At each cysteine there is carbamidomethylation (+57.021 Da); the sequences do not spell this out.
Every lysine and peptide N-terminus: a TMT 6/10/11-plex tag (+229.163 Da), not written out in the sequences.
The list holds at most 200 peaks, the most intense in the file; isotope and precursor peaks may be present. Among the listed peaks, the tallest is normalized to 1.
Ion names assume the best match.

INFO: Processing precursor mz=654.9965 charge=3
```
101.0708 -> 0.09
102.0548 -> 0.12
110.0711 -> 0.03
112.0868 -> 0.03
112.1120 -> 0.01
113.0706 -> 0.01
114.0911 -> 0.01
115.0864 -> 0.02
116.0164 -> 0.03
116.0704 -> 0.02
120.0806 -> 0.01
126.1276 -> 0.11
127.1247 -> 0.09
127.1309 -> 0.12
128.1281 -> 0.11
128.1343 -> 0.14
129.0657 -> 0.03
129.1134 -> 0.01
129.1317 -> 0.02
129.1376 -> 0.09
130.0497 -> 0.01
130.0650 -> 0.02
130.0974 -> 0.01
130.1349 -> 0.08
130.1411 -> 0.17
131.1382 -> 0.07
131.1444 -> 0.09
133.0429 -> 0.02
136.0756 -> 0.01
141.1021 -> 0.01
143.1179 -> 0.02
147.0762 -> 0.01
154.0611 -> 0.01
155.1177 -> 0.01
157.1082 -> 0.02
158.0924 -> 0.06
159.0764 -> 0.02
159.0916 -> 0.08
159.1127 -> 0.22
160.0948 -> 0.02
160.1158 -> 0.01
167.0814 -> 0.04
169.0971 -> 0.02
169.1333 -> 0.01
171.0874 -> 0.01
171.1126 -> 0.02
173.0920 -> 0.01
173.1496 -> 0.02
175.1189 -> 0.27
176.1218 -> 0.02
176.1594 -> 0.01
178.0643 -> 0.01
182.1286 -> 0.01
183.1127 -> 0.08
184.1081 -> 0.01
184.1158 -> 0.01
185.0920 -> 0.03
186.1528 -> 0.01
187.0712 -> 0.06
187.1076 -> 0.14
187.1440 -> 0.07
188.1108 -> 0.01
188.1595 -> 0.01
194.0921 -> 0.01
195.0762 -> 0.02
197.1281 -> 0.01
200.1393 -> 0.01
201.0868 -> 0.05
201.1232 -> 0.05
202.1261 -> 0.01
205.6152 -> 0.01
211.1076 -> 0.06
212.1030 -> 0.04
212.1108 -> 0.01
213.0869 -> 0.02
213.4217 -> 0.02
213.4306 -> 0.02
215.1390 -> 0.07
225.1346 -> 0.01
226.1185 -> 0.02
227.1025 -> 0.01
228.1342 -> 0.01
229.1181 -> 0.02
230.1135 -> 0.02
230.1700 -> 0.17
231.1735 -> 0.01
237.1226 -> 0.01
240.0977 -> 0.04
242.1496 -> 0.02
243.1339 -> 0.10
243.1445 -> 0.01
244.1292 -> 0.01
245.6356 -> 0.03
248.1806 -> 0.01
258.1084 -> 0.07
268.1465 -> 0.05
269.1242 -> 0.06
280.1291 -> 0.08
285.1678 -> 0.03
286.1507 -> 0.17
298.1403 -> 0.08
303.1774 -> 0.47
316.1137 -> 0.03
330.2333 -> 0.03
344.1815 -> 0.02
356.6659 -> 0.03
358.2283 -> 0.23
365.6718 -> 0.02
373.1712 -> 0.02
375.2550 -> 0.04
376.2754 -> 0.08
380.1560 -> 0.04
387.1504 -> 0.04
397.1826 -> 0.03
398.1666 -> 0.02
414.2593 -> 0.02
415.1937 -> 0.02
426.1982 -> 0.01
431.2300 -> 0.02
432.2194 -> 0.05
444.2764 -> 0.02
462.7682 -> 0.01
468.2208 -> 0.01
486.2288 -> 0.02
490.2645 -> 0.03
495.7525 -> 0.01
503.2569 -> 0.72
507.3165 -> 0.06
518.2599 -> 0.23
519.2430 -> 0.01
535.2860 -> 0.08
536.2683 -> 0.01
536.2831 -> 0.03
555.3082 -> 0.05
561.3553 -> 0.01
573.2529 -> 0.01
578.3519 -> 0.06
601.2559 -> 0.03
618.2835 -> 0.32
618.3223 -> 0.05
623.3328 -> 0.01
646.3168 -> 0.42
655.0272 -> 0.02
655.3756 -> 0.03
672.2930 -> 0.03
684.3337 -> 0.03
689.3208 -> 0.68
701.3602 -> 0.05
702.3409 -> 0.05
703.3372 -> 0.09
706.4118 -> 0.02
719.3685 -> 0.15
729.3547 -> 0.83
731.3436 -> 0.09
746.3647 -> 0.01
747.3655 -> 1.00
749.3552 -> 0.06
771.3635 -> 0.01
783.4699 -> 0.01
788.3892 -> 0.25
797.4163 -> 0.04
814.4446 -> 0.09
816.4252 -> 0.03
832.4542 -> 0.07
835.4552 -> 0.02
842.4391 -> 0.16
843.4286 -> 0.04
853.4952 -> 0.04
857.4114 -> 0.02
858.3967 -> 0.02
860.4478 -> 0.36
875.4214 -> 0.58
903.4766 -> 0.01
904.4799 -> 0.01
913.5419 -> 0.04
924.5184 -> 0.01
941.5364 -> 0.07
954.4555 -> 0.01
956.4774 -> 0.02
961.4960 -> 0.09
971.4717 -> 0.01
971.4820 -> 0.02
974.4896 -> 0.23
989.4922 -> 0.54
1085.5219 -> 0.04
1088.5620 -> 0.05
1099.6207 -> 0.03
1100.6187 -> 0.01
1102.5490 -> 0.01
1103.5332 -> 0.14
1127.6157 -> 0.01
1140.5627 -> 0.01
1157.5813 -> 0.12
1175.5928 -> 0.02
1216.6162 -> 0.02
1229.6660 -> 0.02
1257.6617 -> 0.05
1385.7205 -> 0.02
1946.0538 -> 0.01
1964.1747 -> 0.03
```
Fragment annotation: 175.1189 -> y1 +R, 303.1774 -> y2 +Q, 432.2194 -> y3 +E, 503.2569 -> y4 +A, 618.2835 -> y5 +D, 689.3208 -> y6 +A, 788.3892 -> y7 +V, 875.4214 -> y8 +S, 974.4896 -> y9 +V, 1103.5332 -> y10 +Q[+0.9840], 1216.6162 -> y11 +L, 358.2283 -> b1 +Q, 518.2599 -> b2 +C, 646.3168 -> b3 +Q, 747.3655 -> b4 +T, 860.4478 -> b5 +L, 989.4922 -> b6 +Q[+0.9840], 1088.5620 -> b7 +V, 1175.5928 -> b8 +S, 157.1082 -> y1-H2O, 158.0924 -> y1-NH3, 285.1678 -> y2-H2O, 286.1507 -> y2-NH3, 415.1937 -> y3-NH3, 486.2288 -> y4-NH3, 601.2559 -> y5-NH3, 672.2930 -> y6-NH3, 771.3635 -> y7-NH3, 857.4114 -> y8-H2O, 858.3967 -> y8-NH3, 956.4774 -> y9-H2O, 1085.5219 -> y10-H2O, 729.3547 -> b4-H2O, 842.4391 -> b5-H2O, 843.4286 -> b5-NH3, 971.4820 -> b6-H2O, 1157.5813 -> b8-H2O, 330.2333 -> a1, 490.2645 -> a2, 618.3223 -> a3, 719.3685 -> a4, 832.4542 -> a5, 961.4960 -> a6, 143.1179 -> internal-VA-CO, 159.0764 -> internal-AD-CO, 159.1127 -> internal-VS-CO, 169.0971 -> internal-VS-H2O, 171.1126 -> internal-VA, 173.0920 -> internal-AE-CO, 187.0712 -> internal-AD, 187.1076 -> internal-VS, 187.1440 -> internal-TL-CO, 197.1281 -> internal-TL-H2O, 201.0868 -> internal-AE, 201.1232 -> internal-Q[+0.9840]V-CO, 212.1030 -> internal-QT-H2O, 215.1390 -> internal-TL, 229.1181 -> internal-Q[+0.9840]V, 230.1135 -> internal-QT, 240.0977 -> internal-EQ-H2O, 243.1339 -> internal-LQ[+0.9840], 258.1084 -> internal-EQ, 316.1137 -> internal-DAE, 344.1815 -> internal-TLQ[+0.9840], 373.1712 -> internal-SVAD, 387.1504 -> internal-ADAE, 101.0708 -> imm Q, 102.0548 -> imm E, 112.0868 -> imm R-NH3, 129.1134 -> imm R, 133.0429 -> imm C(cam), 230.1700 -> intact tag, 126.1276 -> reporter, 127.1247 -> reporter, 127.1309 -> reporter, 128.1281 -> reporter, 128.1343 -> reporter, 129.1317 -> reporter, 129.1376 -> reporter, 130.1349 -> reporter, 130.1411 -> reporter, 131.1382 -> reporter, 131.1444 -> reporter, 160.1158 -> internal-VS-CO M+1, 176.1218 -> y1 M+1, 188.1108 -> internal-VS M+1, 202.1261 -> internal-Q[+0.9840]V-CO M+1, 231.1735 -> intact tag M+1
Top hit: QCQTLQ[+0.9840]VSVADAEQR 99%
Modifications: deamidation on Q6 | Chemical formula: C77[13C]4H136N23[15N]O30S | Bond coverage: 14 of 14 | Protein match: Keratin, type II cytoskeletal 4 (KRT4, P19013) | Species: Homo sapiens | Observed mass: 1961.968 Da | Stretches of unproven order: none

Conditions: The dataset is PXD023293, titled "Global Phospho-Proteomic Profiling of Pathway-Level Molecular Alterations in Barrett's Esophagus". Species: Homo sapiens. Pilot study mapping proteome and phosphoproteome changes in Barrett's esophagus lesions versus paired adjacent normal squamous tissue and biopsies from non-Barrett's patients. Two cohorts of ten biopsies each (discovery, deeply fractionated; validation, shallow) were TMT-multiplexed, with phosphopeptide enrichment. Recorded for this sample: material: esophageal biopsy; multiplexed: Barrett's esophagus, paired adjacent normal and non-Barrett's control biopsies. Protein cleavage by trypsin. Spectra from Q Exactive HF-X. Charge deconvolution was applied to those fragments whose charge was readable.